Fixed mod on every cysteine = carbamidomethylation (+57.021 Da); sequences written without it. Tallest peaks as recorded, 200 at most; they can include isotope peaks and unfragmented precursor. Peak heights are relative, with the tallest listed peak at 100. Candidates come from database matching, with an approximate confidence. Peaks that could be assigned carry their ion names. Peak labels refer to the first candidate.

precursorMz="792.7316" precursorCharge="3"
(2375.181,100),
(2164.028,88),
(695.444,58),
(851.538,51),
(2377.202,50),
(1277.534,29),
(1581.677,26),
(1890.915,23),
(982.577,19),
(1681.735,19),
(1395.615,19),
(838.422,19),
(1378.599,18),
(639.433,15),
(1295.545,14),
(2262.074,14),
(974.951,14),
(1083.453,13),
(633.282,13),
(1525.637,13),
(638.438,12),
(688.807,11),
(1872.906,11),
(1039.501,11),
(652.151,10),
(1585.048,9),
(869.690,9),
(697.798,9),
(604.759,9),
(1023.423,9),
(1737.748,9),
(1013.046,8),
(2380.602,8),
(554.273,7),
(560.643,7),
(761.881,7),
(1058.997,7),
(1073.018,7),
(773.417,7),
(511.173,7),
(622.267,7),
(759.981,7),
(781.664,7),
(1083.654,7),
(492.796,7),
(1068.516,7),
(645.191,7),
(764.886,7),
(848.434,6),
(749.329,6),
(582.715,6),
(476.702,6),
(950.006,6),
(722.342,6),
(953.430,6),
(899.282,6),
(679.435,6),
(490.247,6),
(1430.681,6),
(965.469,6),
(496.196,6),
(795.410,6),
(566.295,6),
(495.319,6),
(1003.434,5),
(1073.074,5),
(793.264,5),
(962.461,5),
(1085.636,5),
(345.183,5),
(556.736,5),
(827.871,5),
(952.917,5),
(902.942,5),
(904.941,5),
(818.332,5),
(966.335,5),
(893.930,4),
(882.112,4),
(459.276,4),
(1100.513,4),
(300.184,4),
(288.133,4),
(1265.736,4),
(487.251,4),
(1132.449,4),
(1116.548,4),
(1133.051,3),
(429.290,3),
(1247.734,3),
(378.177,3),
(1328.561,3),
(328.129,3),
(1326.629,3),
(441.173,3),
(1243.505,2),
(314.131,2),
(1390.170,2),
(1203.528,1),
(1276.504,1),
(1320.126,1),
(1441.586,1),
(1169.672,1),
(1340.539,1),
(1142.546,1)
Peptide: not identified

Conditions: Derived from Mus musculus. Enzyme used for proteolysis: trypsin. The experiment used timsTOF Pro as its mass spectrometer. Processing: isotope clusters collapsed and converted to charge 1; other peaks left as measured.